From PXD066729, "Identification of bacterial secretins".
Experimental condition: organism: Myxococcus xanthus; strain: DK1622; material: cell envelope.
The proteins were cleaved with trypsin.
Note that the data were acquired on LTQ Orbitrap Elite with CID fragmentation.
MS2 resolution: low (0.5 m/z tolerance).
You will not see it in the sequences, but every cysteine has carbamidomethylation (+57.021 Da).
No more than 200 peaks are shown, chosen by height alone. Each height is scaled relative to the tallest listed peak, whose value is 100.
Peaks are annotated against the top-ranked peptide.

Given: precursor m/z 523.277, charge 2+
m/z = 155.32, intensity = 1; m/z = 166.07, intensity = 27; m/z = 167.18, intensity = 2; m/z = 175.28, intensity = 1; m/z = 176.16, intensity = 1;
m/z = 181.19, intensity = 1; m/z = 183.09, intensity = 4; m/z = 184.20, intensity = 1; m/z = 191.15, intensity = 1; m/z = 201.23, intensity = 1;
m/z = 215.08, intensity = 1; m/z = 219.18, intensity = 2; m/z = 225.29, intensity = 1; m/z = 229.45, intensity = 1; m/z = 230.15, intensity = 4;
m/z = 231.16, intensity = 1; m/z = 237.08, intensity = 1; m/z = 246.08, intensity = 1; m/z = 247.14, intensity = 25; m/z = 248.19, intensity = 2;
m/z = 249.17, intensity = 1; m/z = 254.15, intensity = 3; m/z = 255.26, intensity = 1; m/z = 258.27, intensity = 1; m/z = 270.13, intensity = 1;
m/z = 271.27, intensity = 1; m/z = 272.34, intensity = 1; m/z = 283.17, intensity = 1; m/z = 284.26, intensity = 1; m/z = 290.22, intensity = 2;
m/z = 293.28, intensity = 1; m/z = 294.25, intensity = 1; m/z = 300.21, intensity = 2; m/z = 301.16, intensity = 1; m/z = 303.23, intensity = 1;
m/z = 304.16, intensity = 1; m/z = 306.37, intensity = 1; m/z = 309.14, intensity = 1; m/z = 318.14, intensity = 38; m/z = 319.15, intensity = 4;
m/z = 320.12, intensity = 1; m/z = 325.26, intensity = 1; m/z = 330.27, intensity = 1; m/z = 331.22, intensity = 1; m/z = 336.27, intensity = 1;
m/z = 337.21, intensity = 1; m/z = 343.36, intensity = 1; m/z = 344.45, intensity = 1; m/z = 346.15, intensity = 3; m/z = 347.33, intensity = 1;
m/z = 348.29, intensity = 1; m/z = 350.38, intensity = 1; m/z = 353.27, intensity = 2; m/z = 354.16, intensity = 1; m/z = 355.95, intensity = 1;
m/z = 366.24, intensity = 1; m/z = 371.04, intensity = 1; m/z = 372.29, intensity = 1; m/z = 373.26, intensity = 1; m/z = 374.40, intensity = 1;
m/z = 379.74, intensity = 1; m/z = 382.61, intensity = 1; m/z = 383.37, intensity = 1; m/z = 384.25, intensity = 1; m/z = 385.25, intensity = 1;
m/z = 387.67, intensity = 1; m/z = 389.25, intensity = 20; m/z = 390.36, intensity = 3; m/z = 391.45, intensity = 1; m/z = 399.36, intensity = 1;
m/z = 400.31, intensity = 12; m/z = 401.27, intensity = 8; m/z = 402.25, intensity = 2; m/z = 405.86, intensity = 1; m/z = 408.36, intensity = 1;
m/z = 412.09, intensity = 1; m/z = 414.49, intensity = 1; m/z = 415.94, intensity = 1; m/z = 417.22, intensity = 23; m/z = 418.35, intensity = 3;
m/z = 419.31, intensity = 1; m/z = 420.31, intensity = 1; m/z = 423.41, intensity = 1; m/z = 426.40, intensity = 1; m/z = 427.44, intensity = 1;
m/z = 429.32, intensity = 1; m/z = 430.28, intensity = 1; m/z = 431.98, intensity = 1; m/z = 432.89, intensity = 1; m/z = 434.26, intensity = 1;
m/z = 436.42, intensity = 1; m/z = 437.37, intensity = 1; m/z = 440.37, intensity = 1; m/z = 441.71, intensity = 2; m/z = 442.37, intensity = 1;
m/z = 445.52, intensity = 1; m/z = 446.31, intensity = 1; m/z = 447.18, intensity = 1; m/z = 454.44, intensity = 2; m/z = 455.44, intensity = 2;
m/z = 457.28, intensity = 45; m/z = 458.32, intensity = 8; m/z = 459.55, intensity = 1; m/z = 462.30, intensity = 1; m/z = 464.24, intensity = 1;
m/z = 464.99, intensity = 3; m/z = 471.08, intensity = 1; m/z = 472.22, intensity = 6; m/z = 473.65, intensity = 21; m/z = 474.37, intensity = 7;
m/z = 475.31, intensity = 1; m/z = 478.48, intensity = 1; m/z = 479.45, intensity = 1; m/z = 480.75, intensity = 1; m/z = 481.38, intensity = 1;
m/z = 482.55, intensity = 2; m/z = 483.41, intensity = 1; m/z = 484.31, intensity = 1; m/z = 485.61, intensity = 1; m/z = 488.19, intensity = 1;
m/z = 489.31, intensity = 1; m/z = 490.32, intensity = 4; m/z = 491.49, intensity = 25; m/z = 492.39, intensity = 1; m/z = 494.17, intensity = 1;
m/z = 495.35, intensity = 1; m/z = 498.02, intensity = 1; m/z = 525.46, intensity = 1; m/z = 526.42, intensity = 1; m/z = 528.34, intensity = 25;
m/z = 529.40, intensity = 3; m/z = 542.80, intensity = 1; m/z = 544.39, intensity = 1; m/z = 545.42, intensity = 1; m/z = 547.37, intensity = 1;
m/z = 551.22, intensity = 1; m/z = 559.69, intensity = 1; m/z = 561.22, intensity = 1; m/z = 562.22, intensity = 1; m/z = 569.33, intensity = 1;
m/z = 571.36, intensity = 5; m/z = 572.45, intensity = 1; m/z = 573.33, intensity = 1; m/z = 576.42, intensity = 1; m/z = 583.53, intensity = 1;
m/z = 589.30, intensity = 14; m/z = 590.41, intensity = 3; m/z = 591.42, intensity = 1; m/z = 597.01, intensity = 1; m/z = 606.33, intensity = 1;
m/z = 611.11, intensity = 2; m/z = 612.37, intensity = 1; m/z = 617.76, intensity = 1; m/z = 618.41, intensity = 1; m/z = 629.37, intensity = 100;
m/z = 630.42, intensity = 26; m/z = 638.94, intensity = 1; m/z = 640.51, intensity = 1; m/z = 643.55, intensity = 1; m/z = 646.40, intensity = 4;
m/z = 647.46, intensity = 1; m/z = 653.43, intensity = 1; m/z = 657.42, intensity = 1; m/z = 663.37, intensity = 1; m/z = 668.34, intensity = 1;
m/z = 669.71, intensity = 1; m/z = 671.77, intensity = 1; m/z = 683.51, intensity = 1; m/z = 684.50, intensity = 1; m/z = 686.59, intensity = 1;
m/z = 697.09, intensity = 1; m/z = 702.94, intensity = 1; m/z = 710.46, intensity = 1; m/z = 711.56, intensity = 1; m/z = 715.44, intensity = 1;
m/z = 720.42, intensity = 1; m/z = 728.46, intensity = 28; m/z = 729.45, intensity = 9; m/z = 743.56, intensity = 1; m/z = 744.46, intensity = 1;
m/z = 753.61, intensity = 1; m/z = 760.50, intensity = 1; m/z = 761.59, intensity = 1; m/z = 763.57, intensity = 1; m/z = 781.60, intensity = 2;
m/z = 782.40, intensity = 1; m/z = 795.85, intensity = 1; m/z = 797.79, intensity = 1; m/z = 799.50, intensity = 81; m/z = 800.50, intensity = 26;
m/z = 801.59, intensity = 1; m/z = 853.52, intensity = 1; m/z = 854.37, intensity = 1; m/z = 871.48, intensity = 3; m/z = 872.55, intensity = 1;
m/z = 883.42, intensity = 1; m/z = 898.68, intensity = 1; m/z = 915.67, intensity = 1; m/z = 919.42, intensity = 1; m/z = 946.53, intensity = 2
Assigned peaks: a2 219.18; b2-NH3 230.15; b2 247.14; a3 290.22; b3-H2O 300.21; b3 318.14; a4 389.25; y3 400.31; b4 417.22; b4 isotope 418.35; y4 457.28; y4 isotope 458.32; y9++ 473.65; a5 490.32; y5 528.34; y5 isotope 529.40; b6-H2O 571.36; b6-H2O isotope 572.45; b6 589.30; b6 isotope 590.41; y6 629.37; y6 isotope 630.42; b7 646.40; b7 isotope 647.46; y7 728.46; y7 isotope 729.45; y8 799.50; y8 isotope 800.50; b9 871.48; b9 isotope 872.55; y9 946.53
Rank 1: VM[Oxidation]AVTAGPQR
Estimated probability: 0.99
Other possibilities: n/a
Modifications: oxidation on M2
Formula: C43H76N14O14S
Theoretical neutral mass: 1044.5386 Da
Intensity explained: 75%
Bond coverage: 8 of 9
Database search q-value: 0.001
Protein: Alpha-2-macroglobulin (MXAN_2417, Q1D9N6)
Protein positions: 1235-1244
Neutral mass: 1044.539 Da
Order taken from the database: P8-Q9